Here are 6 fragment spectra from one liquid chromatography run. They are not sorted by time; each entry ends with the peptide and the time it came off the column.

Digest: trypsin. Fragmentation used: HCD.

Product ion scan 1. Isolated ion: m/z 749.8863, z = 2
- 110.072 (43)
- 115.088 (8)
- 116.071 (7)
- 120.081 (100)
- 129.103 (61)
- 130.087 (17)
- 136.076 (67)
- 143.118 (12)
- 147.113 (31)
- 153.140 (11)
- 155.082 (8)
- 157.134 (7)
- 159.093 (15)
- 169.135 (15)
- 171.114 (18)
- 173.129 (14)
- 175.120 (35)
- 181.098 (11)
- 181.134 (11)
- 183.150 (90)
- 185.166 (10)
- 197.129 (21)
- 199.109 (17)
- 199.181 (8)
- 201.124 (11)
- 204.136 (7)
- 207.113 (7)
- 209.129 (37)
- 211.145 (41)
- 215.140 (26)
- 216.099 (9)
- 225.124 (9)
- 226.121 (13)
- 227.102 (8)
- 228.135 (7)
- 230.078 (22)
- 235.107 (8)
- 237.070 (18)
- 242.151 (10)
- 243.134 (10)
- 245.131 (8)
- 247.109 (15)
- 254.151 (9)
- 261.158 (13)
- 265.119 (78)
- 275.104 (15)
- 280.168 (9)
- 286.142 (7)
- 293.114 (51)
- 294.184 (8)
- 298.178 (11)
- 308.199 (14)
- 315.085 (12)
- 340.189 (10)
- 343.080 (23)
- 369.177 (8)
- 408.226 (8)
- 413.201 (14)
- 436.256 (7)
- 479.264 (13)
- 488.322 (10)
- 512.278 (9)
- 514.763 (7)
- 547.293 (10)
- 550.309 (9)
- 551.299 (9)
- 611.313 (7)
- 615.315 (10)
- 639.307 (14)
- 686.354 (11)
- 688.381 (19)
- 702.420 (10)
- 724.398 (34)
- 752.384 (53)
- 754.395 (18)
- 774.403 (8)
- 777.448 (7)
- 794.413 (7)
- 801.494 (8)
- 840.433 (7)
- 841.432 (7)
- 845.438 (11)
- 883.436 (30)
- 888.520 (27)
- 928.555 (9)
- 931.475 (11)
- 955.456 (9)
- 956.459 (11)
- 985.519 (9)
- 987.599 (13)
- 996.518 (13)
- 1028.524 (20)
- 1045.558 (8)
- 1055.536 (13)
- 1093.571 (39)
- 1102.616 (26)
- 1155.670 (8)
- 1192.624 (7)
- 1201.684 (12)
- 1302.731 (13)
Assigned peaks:
  147.113 y1
  261.158 y2
  408.226 y3
  479.264 y4
  550.309 y5
  754.395 y7
  883.436 y8
  996.518 y9
  1093.571 y10
  547.293 y10++
  293.114 b2
  129.103 y1-H2O
  130.087 y1-NH3
  275.104 b2-H2O
  265.119 a2
  340.189 int. PIE
  615.315 int. PIEGFA
  120.081 F immonium
  136.076 Y immonium
Best match: EYLPIEGFAAFNK, 0.90
tR = 65.8 min

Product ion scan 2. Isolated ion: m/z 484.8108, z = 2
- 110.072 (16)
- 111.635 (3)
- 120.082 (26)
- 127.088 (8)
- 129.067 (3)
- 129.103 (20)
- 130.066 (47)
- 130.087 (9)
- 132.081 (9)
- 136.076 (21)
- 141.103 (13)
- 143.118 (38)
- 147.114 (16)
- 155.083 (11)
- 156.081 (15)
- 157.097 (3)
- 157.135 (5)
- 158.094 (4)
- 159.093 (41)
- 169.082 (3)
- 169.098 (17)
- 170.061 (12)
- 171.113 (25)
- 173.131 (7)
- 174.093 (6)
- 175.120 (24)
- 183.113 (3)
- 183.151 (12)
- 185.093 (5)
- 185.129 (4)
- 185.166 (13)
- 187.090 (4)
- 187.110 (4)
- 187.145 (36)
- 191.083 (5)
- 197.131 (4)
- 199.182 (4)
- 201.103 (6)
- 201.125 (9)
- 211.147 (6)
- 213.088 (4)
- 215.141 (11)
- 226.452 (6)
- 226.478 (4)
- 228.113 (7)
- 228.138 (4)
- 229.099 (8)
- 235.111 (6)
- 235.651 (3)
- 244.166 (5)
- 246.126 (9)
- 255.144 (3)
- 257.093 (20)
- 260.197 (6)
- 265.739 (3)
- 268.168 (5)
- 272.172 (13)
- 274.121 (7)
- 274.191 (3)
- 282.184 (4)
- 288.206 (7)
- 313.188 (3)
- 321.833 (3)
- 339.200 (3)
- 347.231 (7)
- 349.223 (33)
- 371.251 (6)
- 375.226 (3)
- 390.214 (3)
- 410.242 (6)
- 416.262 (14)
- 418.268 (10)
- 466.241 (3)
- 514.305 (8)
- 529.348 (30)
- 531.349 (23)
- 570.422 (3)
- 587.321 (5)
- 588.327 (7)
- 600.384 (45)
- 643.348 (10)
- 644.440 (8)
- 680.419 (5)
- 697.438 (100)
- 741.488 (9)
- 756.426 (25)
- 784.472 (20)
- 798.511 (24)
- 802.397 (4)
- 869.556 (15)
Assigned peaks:
  147.114 y1
  260.197 y2
  347.231 y3
  418.268 y4
  531.349 y5
  644.440 y6
  741.488 y7
  371.251 y7++
  798.511 y8
  869.556 y9
  171.113 b2
  228.138 b3
  129.103 y1-H2O
  130.087 y1-NH3
  143.118 a2
Best match: VAGPILASLK, 0.99
tR = 38.7 min

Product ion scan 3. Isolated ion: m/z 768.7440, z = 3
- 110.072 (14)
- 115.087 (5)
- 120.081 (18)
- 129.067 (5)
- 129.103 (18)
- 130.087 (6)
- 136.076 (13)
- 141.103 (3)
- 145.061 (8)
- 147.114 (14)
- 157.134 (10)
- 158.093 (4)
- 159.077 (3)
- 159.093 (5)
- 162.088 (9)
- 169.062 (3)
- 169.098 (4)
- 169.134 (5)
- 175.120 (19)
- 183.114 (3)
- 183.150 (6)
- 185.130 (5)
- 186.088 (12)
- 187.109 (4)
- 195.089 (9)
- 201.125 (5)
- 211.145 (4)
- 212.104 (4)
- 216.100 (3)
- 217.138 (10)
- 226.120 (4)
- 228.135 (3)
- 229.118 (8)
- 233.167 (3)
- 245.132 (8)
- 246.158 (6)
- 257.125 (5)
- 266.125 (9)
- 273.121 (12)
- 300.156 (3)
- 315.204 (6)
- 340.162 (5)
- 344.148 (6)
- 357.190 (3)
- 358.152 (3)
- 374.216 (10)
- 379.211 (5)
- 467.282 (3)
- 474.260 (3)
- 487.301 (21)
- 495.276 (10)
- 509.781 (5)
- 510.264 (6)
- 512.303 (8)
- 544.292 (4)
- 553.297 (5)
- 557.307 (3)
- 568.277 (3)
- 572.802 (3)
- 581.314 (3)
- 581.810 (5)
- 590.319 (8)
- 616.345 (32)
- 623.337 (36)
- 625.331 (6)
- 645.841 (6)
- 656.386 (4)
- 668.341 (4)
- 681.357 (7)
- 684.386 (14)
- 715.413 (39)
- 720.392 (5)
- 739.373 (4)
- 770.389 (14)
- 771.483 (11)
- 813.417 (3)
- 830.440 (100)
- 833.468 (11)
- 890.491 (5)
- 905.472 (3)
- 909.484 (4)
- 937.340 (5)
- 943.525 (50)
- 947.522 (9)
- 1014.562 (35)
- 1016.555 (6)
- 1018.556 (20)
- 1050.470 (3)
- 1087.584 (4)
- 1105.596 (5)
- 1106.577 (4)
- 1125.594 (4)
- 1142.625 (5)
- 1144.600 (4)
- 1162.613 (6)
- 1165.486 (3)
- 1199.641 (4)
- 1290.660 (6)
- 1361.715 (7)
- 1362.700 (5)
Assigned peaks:
  175.120 y1
  246.158 y2
  374.216 y3
  487.301 y4
  616.345 y5
  715.413 y6
  830.440 y7
  943.525 y8
  1014.562 y9
  1142.625 y10
  1199.641 y11
  905.472 y18++
  245.132 b2
  495.276 b4
  623.337 b5
  720.392 b6
  833.468 b7
  890.491 b8
  947.522 b9
  474.260 b9++
  1018.556 b10
  509.781 b10++
  1105.596 b11
  553.297 b11++
  1162.613 b12
  581.810 b12++
  1290.660 b13
  645.841 b13++
  1361.715 b14
  681.357 b14++
  158.093 y1-NH3
  357.190 y3-NH3
  813.417 y7-NH3
  1125.594 y10-NH3
  1087.584 b11-H2O
  544.292 b11-H2O++
  1144.600 b12-H2O
  572.802 b12-H2O++
  217.138 a2
  467.282 a4
  129.067 int. GA
  145.061 int. SG
  157.134 int. AI-CO
  159.077 int. AS
  183.150 int. PL-CO
  185.130 int. AI
  186.088 int. GQ
  201.125 int. ID-CO
  211.145 int. PL
  216.100 int. GAS
  226.120 int. QP
  228.135 int. LGG
  229.118 int. ID
  257.125 int. GQA
  266.125 int. HQ
  273.121 int. SGQ
  300.156 int. AID
  344.148 int. DVE
  379.211 int. IHQ
  110.072 H immonium
Best match: IMIHQPLGGASGQAIDVEIQAR, 0.99
tR = 48.3 min

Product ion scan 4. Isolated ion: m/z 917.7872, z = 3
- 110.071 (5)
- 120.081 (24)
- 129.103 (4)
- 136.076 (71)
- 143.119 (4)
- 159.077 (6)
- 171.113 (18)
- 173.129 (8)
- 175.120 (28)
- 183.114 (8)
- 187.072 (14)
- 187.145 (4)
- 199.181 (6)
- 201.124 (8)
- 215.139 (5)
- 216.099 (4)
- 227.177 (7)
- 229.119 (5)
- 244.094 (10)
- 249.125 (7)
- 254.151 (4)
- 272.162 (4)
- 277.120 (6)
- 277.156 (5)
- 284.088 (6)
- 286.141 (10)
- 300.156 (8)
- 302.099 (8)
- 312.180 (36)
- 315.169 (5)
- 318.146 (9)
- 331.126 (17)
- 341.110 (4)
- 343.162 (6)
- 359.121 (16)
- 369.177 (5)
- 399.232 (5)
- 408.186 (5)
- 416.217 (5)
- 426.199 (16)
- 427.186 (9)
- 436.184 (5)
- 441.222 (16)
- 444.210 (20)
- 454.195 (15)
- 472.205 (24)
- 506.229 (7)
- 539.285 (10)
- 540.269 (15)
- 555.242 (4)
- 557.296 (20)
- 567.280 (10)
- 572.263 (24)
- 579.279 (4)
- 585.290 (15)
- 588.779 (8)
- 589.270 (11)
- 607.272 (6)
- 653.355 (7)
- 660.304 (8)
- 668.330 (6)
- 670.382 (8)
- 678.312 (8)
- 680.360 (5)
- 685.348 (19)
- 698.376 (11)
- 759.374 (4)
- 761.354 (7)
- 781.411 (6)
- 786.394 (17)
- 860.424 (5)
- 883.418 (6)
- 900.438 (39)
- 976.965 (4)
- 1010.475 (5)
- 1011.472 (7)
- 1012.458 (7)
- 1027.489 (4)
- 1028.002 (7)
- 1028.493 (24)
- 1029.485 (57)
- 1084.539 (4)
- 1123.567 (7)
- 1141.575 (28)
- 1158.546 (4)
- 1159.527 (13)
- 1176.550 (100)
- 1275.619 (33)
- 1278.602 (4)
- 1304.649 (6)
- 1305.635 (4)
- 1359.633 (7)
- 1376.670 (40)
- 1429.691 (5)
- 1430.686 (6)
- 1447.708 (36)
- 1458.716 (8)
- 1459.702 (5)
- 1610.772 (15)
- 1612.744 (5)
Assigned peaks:
  175.120 y1
  312.180 y2
  441.222 y3
  572.263 y4
  685.348 y5
  786.394 y6
  900.438 y7
  1029.485 y8
  1176.550 y9
  588.779 y9++
  1275.619 y10
  1376.670 y11
  1447.708 y12
  1610.772 y13
  976.965 y17++
  1027.489 y18++
  171.113 b2
  300.156 b3
  472.205 b5
  585.290 b6
  698.376 b7
  1028.493 b11
  1141.575 b12
  1304.649 b13
  883.418 y7-NH3
  1011.472 y8-H2O
  1012.458 y8-NH3
  1158.546 y9-H2O
  1159.527 y9-NH3
  1359.633 y11-NH3
  1429.691 y12-H2O
  1430.686 y12-NH3
  454.195 b5-H2O
  567.280 b6-H2O
  680.360 b7-H2O
  781.411 b8-H2O
  1010.475 b11-H2O
  1123.567 b12-H2O
  1458.716 b15-H2O
  143.119 a2
  272.162 a3
  444.210 a5
  557.296 a6
  670.382 a7
  159.077 int. TG
  173.129 int. TV-CO
  183.114 int. TV-H2O
  187.072 int. GE
  187.145 int. LT-CO
  199.181 int. LL-CO
  201.124 int. TV
  215.139 int. LT
  216.099 int. NT
  227.177 int. LL
  229.119 int. DL
  244.094 int. EN
  249.125 int. FE-CO
  277.120 int. FE
  277.156 int. LY
  284.088 int. EGD-H2O
  286.141 int. GDL
  302.099 int. EGD
  331.126 int. TGGD
  343.162 int. GGDL
  359.121 int. GEGD
  110.071 H immonium
  120.081 F immonium
  136.076 Y immonium
Best match: IGEGDLLTGGDLYATVFENTLMEHR, 0.90
tR = 81.3 min

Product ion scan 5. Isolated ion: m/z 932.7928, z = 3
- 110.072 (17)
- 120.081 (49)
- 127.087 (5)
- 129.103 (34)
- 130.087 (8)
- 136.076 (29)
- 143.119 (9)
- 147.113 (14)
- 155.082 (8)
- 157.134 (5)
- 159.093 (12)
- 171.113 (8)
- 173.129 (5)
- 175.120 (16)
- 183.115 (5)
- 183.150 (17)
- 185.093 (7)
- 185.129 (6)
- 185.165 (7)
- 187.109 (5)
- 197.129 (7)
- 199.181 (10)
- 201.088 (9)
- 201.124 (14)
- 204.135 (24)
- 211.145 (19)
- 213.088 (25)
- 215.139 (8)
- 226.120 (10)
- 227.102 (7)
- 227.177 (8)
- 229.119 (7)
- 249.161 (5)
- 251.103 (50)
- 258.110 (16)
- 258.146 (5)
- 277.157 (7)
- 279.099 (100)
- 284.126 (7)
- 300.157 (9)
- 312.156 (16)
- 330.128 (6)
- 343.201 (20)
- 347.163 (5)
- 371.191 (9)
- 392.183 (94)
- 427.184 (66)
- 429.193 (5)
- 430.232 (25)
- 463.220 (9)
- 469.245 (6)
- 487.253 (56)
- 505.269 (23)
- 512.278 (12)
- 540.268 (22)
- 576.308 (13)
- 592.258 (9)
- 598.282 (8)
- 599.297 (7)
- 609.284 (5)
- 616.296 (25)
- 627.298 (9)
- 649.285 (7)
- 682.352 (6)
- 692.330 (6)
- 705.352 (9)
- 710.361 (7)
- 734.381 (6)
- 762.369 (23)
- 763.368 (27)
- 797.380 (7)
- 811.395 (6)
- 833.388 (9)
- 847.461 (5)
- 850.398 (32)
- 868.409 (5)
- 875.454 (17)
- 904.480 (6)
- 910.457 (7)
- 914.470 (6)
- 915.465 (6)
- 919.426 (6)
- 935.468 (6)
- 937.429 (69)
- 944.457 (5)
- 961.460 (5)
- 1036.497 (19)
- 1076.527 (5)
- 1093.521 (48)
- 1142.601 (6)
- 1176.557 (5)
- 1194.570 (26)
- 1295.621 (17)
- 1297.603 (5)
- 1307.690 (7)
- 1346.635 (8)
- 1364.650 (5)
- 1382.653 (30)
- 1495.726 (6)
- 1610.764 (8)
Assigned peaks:
  147.113 y1
  204.135 y2
  430.232 y4
  487.253 y5
  616.296 y6
  763.368 y7
  850.398 y8
  937.429 y9
  1036.497 y10
  1093.521 y11
  1194.570 y12
  1295.621 y13
  1382.653 y14
  1495.726 y15
  1610.764 y16
  961.460 y19++
  279.099 b2
  392.183 b3
  505.269 b4
  576.308 b5
  705.352 b6
  762.369 b7
  875.454 b8
  129.103 y1-H2O
  130.087 y1-NH3
  187.109 y2-NH3
  469.245 y5-H2O
  598.282 y6-H2O
  919.426 y9-H2O
  1176.557 y12-H2O
  1364.650 y14-H2O
  251.103 a2
  847.461 a8
  127.087 int. GP-CO
  143.119 int. GL-CO
  155.082 int. GP
  157.134 int. IA-CO
  171.113 int. GL
  173.129 int. IS-CO
  183.115 int. IS-H2O
  183.150 int. LP-CO
  185.093 int. PD-CO
  185.129 int. IA
  199.181 int. LI-CO
  201.088 int. AE
  201.124 int. IS
  211.145 int. LP
  213.088 int. PD
  227.102 int. PE
  227.177 int. LI
  229.119 int. DI
  249.161 int. YL-CO
  258.110 int. AEG
  258.146 int. TGV
  277.157 int. YL
  284.126 int. EGP
  300.157 int. EGL
  312.156 int. PDV
  371.191 int. IAEG
  427.184 int. PDVD
  540.268 int. PDVDI
  627.298 int. PDVDIS
  120.081 F immonium
  136.076 Y immonium
Best match: DYLIAEGLPDVDISTTGVSSFEGPEGK, 0.90
tR = 81.5 min

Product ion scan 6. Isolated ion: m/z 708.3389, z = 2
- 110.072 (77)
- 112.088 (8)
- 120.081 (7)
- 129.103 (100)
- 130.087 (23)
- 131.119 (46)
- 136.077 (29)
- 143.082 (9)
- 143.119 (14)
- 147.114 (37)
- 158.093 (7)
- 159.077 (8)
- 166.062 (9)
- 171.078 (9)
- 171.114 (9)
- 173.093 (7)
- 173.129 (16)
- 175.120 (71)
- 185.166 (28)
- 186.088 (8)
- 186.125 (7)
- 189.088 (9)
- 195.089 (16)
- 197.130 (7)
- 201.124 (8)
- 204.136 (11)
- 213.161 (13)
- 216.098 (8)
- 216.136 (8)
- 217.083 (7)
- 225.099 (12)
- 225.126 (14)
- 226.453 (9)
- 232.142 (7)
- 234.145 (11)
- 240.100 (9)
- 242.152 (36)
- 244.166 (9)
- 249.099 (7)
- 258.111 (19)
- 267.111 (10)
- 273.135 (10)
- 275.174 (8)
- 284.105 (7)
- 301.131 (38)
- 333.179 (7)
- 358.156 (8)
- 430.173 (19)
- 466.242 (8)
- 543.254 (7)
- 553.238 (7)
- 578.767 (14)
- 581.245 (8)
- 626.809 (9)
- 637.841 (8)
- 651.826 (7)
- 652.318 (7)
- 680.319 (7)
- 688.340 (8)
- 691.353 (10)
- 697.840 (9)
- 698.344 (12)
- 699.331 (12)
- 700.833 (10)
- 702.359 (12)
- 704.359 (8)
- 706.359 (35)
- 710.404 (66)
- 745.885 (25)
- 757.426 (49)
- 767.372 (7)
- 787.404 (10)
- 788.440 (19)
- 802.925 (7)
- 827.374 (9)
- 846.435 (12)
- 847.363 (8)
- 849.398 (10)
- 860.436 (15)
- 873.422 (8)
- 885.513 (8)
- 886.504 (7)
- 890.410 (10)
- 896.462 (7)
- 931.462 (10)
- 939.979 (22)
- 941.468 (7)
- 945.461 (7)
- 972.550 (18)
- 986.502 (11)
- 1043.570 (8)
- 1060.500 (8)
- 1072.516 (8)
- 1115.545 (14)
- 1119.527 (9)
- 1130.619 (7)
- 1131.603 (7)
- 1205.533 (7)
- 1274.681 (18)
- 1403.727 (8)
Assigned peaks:
  147.114 y1
  333.179 y3
  688.340 y6
  873.422 y8
  986.502 y9
  1115.545 y10
  626.809 y11++
  301.131 b2
  430.173 b3
  543.254 b4
  129.103 y1-H2O
  130.087 y1-NH3
  273.135 a2
  699.331 prec-H2O++
  110.072 H immonium
  120.081 F immonium
  136.077 Y immonium
Best match: YHELGQHAFGEK, 0.99
tR = 14.6 min